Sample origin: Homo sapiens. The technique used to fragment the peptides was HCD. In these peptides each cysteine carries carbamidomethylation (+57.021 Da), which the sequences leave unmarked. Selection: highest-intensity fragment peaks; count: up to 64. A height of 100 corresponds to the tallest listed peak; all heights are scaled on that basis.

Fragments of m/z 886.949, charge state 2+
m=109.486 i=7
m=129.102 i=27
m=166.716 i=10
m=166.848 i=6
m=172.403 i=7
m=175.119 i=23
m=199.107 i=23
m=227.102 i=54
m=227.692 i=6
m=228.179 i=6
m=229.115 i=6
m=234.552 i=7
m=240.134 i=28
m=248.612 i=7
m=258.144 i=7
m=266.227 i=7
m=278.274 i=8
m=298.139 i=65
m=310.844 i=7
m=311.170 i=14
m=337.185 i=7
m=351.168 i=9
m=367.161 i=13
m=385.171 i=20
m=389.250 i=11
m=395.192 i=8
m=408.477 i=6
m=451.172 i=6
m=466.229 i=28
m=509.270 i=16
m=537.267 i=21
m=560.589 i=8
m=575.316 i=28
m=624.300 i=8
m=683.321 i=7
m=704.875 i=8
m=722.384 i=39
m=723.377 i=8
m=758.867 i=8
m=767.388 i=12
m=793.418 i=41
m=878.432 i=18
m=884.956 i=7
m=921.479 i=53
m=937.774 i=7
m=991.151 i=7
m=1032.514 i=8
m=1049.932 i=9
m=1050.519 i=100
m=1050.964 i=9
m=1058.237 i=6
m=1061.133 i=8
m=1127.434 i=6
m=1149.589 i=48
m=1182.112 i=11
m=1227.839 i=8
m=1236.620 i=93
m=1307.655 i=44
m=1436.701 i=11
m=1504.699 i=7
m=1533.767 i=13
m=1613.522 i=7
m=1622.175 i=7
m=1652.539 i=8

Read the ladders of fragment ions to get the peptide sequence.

With a charge of 2+, the precursor at m/z 886.949 amounts to 1771.883 Da as a neutral molecule.

Series: y; read from: C-terminus; start: water plus a proton (19.018):
y1 175.119: +156.101 = R
y3 389.250: +214.131 = a mass that would fit L/I + T
y ion 575.316: +186.066 = a mass that would fit W, or A + D, or E + G
y ion 722.384: +147.068 = F
y ion 793.418: +71.034 = A
y ion 921.479: +128.061 = Q
y ion 1050.519: +129.040 = E
y ion 1149.589: +99.070 = V
y ion 1236.620: +87.031 = S
y ion 1307.655: +71.035 = A
y ion 1436.701: +129.046 = E
y ion 1533.767: +97.066 = P
Step from the last y ion to MH+: 239.12 = unidentified residues

The b ladder begins at 1.007 (a proton) and is read from the N-terminus:
b ion 240.134: +239.127 = unidentified residues
b ion 337.185: +97.051 = P
b ion 466.229: +129.044 = E
b ion 537.267: +71.038 = A
b ion 624.300: +87.033 = S

Reading, N- to C-terminus: [gap 239.127]PEASVEQAF[gap 186.066][gap 214.131]R (unresolved stretches are given as masses).

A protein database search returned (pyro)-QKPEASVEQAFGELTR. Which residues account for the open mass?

239.127 Da is (pyro)-QK, whose residues add up to 239.127.
186.066 Da is GE, whose residues add up to 186.064.
214.131 Da is LT, whose residues add up to 214.132.
Whole peptide: calculated 1771.874 Da, measured 1771.883.

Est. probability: 99%
Annotation: 175.119 [y1] | 199.107 [internal PE-CO] | 227.102 [internal PE] | 240.134 [b2] | 258.144 [internal ASV] | 298.139 [internal PEA] | 337.185 [b3] | 385.171 [internal PEAS] | 389.250 [y3] | 466.229 [b4] | 509.270 [a5] | 537.267 [b5] | 575.316 [y5] | 624.300 [b6] | 722.384 [y6] | 758.867 [y14-NH3++] | 767.388 [y14++] | 793.418 [y7] | 878.432 [precursor-NH3++] | 921.479 [y8] | 1032.514 [y9-H2O] | 1050.519 [y9] | 1149.589 [y10] | 1236.620 [y11] | 1307.655 [y12] | 1436.701 [y13] | 1533.767 [y14]